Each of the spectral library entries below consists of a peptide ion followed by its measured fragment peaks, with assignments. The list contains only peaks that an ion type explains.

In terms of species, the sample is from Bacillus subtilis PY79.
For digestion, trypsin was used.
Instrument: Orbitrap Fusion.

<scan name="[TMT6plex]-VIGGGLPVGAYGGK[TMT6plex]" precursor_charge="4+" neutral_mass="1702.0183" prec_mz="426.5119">
<productMz>115.05 136.08 157.10 169.13 188.64 197.13 228.14 230.17 254.15 301.24 325.19 329.24 376.28 414.33 433.30 442.32 490.32 499.35 528.37 556.37 585.39 613.39 653.38 698.48 724.42 726.47 781.44 880.51 979.61</productMz>
<relInt>2 48 3 39 4 11 2 55 28 15 13 33 42 3 42 12 55 15 3 31 19 100 19 16 4 45 27 5 3</relInt>
<ann>"int(GG)" "Imm-Y" "int(VG)" "int(PV-CO)" "y1²⁺" "int(PV)" "int(IGG)" "cleaved tag" "int(PVG)" "a1" "int(GGLP)" "b1" "y1" "a2" "y2" "b2" "y3" "b3" "a4" "b4" "a5" "b5" "y4" "a6" "y5" "b6" "y6" "y7" "b9"</ann>
</scan>
Assignment confidence: 99%

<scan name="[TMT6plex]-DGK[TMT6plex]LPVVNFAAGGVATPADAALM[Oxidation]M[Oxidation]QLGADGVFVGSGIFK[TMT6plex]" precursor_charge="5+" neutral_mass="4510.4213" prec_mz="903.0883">
<productMz>120.08 230.17 284.12 355.16 376.28 423.14 523.35 636.43 693.45 780.49 785.98 786.47 819.49 837.51 872.56 936.57 1068.68 1083.65 1167.75 1281.80 1428.87 1499.90 1627.96 1684.99 1784.05 1855.09 1956.14</productMz>
<relInt>25 27 14 4 27 4 51 4 20 10 9 17 5 43 5 9 25 4 15 49 46 65 34 100 59 51 26</relInt>
<ann>"Imm-F" "cleaved tag" "int(PAD)" "int(PADA)" "y1" "int(M[Oxidation]M[Oxidation]Q)" "y2" "y3" "y4" "y5" "b11²⁺" "b11²⁺+i" "y6-H2O" "y6" "b4" "y7" "b6" "y8" "b7" "b8" "b9" "b10" "b12" "b13" "b14" "b15" "b16"</ann>
</scan>
Assignment confidence: 99%